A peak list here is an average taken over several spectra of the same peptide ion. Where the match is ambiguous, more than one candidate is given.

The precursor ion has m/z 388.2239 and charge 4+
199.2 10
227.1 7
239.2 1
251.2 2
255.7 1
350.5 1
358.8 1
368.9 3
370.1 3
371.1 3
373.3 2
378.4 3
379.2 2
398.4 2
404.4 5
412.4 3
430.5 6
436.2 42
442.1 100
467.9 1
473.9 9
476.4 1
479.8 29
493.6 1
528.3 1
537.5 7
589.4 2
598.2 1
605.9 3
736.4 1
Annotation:
368.9  y6++
412.4  y7++
537.5  y9++
605.9  y10++
442.1  y11+++
479.8  y12+++
227.1  b2
589.4  b10++
436.2  y11-H2O+++
473.9  y12-H2O+++
199.2  a2
Top hit: LLLHSYSPEHLLK
Match confidence: 99%
Could also be: none
Modified residues: none
Formula: C73H116N18O19
Matched intensity: 85%
Species: Schizosaccharomyces pombe

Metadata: This one is from Schizosaccharomyces pombe. Fragmentation: CID. Fragment m/z values are accurate only to about 0.5.